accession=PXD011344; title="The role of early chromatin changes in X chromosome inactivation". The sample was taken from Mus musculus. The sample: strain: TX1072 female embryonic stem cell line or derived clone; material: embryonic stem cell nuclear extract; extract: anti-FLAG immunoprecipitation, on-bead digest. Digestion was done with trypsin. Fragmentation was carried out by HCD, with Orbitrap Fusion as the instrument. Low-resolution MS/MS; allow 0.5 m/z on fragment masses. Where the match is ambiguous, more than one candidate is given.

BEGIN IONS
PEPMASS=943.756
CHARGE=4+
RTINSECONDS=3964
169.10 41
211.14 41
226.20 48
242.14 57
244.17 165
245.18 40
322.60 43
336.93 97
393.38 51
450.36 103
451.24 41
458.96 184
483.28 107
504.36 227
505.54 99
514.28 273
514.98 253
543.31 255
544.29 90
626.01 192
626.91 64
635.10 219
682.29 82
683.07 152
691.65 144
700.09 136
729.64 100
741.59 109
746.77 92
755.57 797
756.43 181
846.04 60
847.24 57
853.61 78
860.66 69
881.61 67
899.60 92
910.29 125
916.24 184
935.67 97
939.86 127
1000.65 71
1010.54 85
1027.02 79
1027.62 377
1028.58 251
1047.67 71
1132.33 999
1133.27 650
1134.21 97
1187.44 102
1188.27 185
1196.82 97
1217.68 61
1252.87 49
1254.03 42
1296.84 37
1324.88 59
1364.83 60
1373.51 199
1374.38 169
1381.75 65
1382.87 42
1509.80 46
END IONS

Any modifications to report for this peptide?
No reportable modification.

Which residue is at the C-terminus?
K, lysine.

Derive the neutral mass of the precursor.
M = (m/z − 1.00728) × 4 = 3770.995 Da.

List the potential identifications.
RPLHPALNQPGSLQPLSFQNPVYHLNNPVPAMPK (0.98)

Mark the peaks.
244.17  y2
543.31  y5
853.61  y8
1217.68  y11
846.04  y15²⁺
1027.02  y18²⁺
1132.33  y20²⁺
1252.87  y22²⁺
1324.88  y24²⁺
1373.51  y25²⁺
916.24  y25³⁺
504.36  b4
336.93  b6²⁺
393.38  b7²⁺
899.60  b8
450.36  b8²⁺
1027.62  b9
514.28  b9²⁺
635.10  b12²⁺
1381.75  b13
691.65  b13²⁺
1509.80  b14
755.57  b14²⁺
860.66  b16²⁺
1196.82  b22²⁺
881.61  b8-H2O
1010.54  b9-NH3
505.54  b4+i
544.29  y5+i
1028.58  b9+i
1382.87  b13+i